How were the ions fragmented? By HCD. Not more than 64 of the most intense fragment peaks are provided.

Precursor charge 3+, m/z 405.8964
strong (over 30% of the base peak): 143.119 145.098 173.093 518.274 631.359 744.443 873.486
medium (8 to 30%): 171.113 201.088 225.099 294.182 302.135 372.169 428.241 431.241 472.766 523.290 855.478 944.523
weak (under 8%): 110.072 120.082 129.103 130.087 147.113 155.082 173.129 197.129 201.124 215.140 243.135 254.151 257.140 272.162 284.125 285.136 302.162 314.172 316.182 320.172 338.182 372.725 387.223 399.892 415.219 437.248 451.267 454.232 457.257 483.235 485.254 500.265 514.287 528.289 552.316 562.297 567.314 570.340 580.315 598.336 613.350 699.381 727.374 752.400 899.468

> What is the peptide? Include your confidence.
AVTAELLSHFK
ID confidence: 0.99

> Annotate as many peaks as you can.
imm(H) = 110.072, imm(F) = 120.082, y1-H2O = 129.103, y1-NH3 = 130.087, a2 = 143.119, int. TA-CO = 145.098, y1 = 147.113, int. TA-H2O = 155.082, b2 = 171.113, int. TA = 173.093, int. VT-CO = 173.129, int. AE = 201.088, int. VT = 201.124, int. EL-CO = 215.140, int. SH = 225.099, int. EL = 243.135, b3-H2O = 254.151, int. HF-CO = 257.140, b3 = 272.162, int. TAE-H2O = 284.125, int. HF = 285.136, y2 = 294.182, int. TAE = 302.135, int. AEL = 314.172, y5²⁺ = 316.182, int. LSH-H2O = 320.172, int. LSH = 338.182, int. SHF = 372.169, y6²⁺ = 372.725, prec-H2O³⁺ = 399.892, int. TAEL = 415.219, y7-H2O²⁺ = 428.241, y3 = 431.241, y7²⁺ = 437.248, int. LLSH = 451.267, b5-H2O = 454.232, y8²⁺ = 472.766, int. LSHF = 485.254, y4-H2O = 500.265, y9-H2O²⁺ = 514.287, y4 = 518.274, y9²⁺ = 523.290, b6-H2O = 567.314, y5-H2O = 613.350, y5 = 631.359, y6 = 744.443, y7-H2O = 855.478, y7 = 873.486, y8 = 944.523